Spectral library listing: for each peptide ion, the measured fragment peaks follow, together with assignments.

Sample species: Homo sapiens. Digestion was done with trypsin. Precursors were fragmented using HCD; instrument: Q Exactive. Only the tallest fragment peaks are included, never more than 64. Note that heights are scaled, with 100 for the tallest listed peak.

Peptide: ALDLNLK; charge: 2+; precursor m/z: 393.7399
69.07 2%
70.00 4%
70.07 9%
72.08 29%
74.06 3%
84.04 8%
84.08 14% <imm. K-NH3>
86.10 100% <imm. L/I>
87.06 8% <imm. N>
88.04 5% <imm. D>
98.10 2%
101.07 3%
102.06 5%
110.07 10%
112.09 2%
115.09 2%
116.07 2%
120.08 21%
127.09 4%
129.07 5%
129.10 17% <y1-H2O>
130.09 10% <y1-NH3>
136.08 13%
142.09 4%
143.12 9%
147.11 20% <y1>
157.13 44% <a2>
158.09 3%
166.06 2%
169.10 3%
172.07 2%
173.13 2%
175.12 16%
183.11 2%
185.13 8% <b2>
185.16 4%
187.11 45%
197.13 10%
199.18 2%
200.14 4%
201.12 7%
215.10 4%
215.14 3%
219.15 6%
228.13 4%
229.12 8%
242.19 2% <y2-H2O>
246.18 2%
257.16 2%
258.14 3%
260.20 7% <y2>
271.18 3%
276.16 2%
285.16 4%
288.20 4%
301.13 4%
343.16 9% <internal DLN>
357.21 2% <y3-NH3>
374.24 4% <y3>
456.24 2% <internal LDLN>
487.32 4% <y4>
515.33 2%
572.35 23%
602.35 11% <y5>
ID confidence: very likely, 85%
Alternative assignments: ALDINIK, long shot, 15%